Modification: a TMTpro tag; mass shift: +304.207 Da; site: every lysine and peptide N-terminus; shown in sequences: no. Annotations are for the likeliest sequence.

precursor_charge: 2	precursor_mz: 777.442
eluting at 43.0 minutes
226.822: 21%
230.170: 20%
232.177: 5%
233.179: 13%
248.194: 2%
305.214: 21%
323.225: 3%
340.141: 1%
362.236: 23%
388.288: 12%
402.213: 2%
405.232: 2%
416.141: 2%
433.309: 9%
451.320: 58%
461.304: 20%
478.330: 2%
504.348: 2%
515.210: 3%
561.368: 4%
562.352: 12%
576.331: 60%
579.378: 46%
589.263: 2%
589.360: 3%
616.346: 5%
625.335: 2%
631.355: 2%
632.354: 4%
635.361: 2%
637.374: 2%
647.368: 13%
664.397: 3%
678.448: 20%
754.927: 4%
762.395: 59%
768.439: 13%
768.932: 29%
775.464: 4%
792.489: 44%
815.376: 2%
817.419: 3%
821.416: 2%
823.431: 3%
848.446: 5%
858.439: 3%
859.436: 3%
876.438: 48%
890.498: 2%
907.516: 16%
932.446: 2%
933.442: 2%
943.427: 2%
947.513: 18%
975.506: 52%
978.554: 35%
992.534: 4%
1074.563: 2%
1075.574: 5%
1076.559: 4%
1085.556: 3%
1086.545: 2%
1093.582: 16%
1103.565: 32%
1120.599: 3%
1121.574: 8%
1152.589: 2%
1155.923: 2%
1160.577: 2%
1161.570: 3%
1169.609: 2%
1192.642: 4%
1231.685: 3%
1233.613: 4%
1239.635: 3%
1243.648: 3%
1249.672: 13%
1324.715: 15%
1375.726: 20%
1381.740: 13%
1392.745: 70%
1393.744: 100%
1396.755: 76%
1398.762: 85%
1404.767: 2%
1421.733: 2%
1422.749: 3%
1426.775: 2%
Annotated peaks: 305.214 is cleaved tag; 362.236 is b1; 416.141 is internal DADN; 433.309 is a2; 451.320 is y1; 461.304 is b2; 561.368 is y2-18; 562.352 is y2-17; 576.331 is b3; 579.378 is y2; 647.368 is b4; 678.448 is y3; 762.395 is b5; 768.439 is precursor-18(2+); 768.932 is precursor-17(2+); 775.464 is y4-17; 792.489 is y4; 848.446 is a6; 876.438 is b6; 890.498 is y5-17; 907.516 is y5; 947.513 is a7; 975.506 is b7; 978.554 is y6; 1075.574 is y7-18; 1076.559 is y7-17; 1085.556 is b8-18; 1086.545 is b8-17; 1093.582 is y7; 1103.565 is b8; 1192.642 is y8
Rank 1: GVDADNVQK [near certain, 99%]
Mods: only the fixed ones
Elemental formula: C54[13C]14H114N14[15N]4O22
Cleavages seen: 8 of 8
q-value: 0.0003
Organism: Bdellovibrio bacteriovorus
Order taken from the database: none

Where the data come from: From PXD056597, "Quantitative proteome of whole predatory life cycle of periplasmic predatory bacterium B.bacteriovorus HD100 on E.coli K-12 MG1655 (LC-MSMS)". Derived from Bdellovibrio bacteriovorus HD100. Sample details: strain: HD100 and K-12 MG1655; material: cell pellet; genotype: wild type; medium: Ca/HEPES buffer. Protease: trypsin. Acquisition was done on Orbitrap Fusion Lumos.